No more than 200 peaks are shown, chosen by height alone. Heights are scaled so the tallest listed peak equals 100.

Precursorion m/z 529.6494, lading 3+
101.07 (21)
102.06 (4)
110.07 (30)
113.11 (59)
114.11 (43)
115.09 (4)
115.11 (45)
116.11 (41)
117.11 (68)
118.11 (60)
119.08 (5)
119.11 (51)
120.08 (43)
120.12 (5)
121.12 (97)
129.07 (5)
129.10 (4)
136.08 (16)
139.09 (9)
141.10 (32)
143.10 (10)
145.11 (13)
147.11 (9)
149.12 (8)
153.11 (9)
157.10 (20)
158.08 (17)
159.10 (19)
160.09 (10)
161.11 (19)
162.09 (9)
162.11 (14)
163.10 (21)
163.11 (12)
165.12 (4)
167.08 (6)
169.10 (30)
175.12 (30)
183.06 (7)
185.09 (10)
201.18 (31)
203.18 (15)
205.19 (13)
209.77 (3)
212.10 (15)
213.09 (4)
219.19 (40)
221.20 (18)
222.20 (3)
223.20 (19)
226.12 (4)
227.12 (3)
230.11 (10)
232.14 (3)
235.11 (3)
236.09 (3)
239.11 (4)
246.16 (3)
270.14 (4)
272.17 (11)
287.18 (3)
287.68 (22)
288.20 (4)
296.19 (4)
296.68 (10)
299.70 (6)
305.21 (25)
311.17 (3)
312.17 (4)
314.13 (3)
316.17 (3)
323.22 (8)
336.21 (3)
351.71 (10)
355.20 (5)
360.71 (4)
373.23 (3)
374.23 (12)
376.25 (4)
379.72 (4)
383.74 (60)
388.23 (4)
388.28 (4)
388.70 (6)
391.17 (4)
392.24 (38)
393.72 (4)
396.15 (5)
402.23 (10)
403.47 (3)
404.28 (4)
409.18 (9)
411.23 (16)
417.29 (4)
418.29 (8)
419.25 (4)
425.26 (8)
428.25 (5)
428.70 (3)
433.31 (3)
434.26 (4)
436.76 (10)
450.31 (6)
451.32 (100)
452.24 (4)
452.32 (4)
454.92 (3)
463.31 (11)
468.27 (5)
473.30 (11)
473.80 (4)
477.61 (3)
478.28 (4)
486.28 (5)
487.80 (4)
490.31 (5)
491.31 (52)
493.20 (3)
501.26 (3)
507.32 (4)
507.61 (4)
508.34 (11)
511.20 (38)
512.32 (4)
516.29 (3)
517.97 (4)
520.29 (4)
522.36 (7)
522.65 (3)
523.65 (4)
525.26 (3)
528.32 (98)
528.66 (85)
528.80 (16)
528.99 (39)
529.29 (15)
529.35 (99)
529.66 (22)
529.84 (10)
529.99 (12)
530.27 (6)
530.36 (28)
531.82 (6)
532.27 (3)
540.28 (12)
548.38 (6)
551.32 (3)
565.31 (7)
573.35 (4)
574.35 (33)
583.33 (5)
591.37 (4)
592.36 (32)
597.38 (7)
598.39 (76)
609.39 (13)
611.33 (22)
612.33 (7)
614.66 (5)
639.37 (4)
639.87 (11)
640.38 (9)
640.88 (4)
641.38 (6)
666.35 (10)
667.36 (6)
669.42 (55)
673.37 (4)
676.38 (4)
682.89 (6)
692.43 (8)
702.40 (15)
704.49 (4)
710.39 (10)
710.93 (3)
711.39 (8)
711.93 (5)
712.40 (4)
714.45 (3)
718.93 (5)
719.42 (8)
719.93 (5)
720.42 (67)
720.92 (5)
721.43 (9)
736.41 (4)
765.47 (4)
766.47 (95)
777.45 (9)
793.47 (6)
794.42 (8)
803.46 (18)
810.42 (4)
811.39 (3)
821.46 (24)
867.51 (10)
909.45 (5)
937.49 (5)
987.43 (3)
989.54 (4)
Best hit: [+304.2054]-SVTQTPAFK[+304.2054] (0.99)
Modifications: an iTRAQ 8-plex tag on the N-terminus and an iTRAQ 8-plex tag on K9
Molecular formula: C58[13C]14H119N17[15N]2O20
Share of listed intensity explained: 45%
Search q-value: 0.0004
Protein match: Uncharacterized protein (PHATRDRAFT_9654, B7FPZ7)
Location: 335-343
Neutral mass: 1585.926 Da
What each peak is:
m/z 451.32: y1
m/z 598.39: y2
m/z 299.70: y2^2
m/z 669.42: y3
m/z 766.47: y4
m/z 383.74: y4^2
m/z 434.26: y5^2
m/z 392.24: b1
m/z 491.31: b2
m/z 592.36: b3
m/z 720.42: b4
m/z 821.46: b5
m/z 433.31: y1-H2O
m/z 473.30: b2-H2O
m/z 574.35: b3-H2O
m/z 702.40: b4-H2O
m/z 803.46: b5-H2O
m/z 463.31: a2
m/z 793.47: a5
m/z 523.65: precursor-H2O^3
m/z 141.10: int(PA-CO)
m/z 169.10: int(PA)
m/z 212.10: int(TQ-H2O)
m/z 230.11: int(TQ)
m/z 270.14: int(TPA)
m/z 101.07: immonium Q
m/z 305.21: tag ion
m/z 113.11: reporter
m/z 114.11: reporter
m/z 115.11: reporter
m/z 116.11: reporter
m/z 117.11: reporter
m/z 118.11: reporter
m/z 119.11: reporter
m/z 120.12: reporter
m/z 121.12: reporter
m/z 452.32: y1 iso1

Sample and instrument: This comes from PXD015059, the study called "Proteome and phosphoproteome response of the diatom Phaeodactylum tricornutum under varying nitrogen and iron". The biological material was derived from Phaeodactylum tricornutum. The sample: material: cells. The proteins had been digested by trypsin. What were the spectra measured on? LTQ Orbitrap Velos.